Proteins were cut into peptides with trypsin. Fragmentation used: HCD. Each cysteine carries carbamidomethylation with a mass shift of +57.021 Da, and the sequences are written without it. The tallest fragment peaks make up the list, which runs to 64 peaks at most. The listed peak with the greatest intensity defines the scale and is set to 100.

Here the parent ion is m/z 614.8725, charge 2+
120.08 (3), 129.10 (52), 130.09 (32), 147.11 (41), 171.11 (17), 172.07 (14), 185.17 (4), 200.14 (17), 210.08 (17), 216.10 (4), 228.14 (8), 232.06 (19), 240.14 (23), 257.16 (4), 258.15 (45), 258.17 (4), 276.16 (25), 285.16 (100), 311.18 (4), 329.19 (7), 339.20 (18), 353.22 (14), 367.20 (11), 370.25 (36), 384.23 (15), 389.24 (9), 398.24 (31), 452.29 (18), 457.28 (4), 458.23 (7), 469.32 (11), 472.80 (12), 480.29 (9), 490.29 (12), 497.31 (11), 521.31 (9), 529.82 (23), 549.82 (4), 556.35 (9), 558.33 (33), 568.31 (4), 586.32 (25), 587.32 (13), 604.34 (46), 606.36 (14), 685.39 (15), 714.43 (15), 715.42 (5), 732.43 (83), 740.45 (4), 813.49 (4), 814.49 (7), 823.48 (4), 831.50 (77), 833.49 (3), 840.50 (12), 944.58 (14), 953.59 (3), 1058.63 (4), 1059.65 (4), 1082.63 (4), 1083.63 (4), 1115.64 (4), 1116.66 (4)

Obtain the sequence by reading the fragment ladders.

Converting the precursor at m/z 614.8725 (2+) to neutral mass gives 1227.730 Da.

y series | from C-terminus | start H2O + H+ (19.018):
y1 147.11: +128.09 = K
y2 276.16: +129.05 = E
y3 389.24: +113.08 = L/I
y4 490.29: +101.05 = T
y5 604.34: +114.05 = N
y6 732.43: +128.09 = K
y7 831.50: +99.07 = V
y8 944.58: +113.08 = L/I
y9 1058.63: +114.05 = N
y10 1115.64: +57.01 = G
The last y ion falls 113.10 short of MH+, which corresponds to L/I

For the b series, read from the N-terminus and start from a proton (1.007):
b2 171.11: +170.10 = a gap that could be A + V, or G + L/I
b3 285.16: +114.05 = N
b4 398.24: +113.08 = L/I
b5 497.31: +99.07 = V
b? 840.50: +343.19 = an unassigned stretch
b? 953.59: +113.09 = L/I
b? 1082.63: +129.04 = E
From the final b ion to the whole peptide (MH+ minus water): 128.10 = K

The matching sequence is LGNLVKNTLEK, which has a calculated mass of 1227.719 Da. These steps cannot tell L from I.

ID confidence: firm, 99%
Annotated peaks:
m/z 285.16: b_3
m/z 732.43: y_6
m/z 831.50: y_7
m/z 129.10: y_1-H2O
m/z 604.34: y_5
m/z 258.15: y_2-H2O
m/z 147.11: y_1
m/z 370.25: a_4
m/z 558.33: y_10++
m/z 130.09: y_1-NH3
m/z 398.24: b_4
m/z 586.32: y_5-H2O
m/z 276.16: y_2
m/z 529.82: y_9++
m/z 171.11: b_2
m/z 200.14: int(NL-CO)
m/z 714.43: y_6-H2O
m/z 384.23: int(GNLV)
m/z 944.58: y_8
m/z 606.36: precursor-NH3++
m/z 172.07: int(GN)
m/z 472.80: y_8++
m/z 490.29: y_4
m/z 840.50: b_8
m/z 469.32: a_5
m/z 497.31: b_5
m/z 521.31: y_9-NH3++
m/z 480.29: b_5-NH3
m/z 389.24: y_3
m/z 228.14: int(NL)
m/z 458.23: int(NTLE)
m/z 329.19: int(NTL)
m/z 457.28: int(KNTL)
m/z 813.49: y_7-H2O
m/z 549.82: y_10-NH3++
m/z 257.16: a_3
m/z 1083.63: b_10 13C
m/z 1115.64: y_10
m/z 1058.63: y_9
m/z 216.10: int(NT)
m/z 311.18: int(NTL-H2O)
m/z 823.48: b_8-NH3
m/z 1082.63: b_10
m/z 953.59: b_9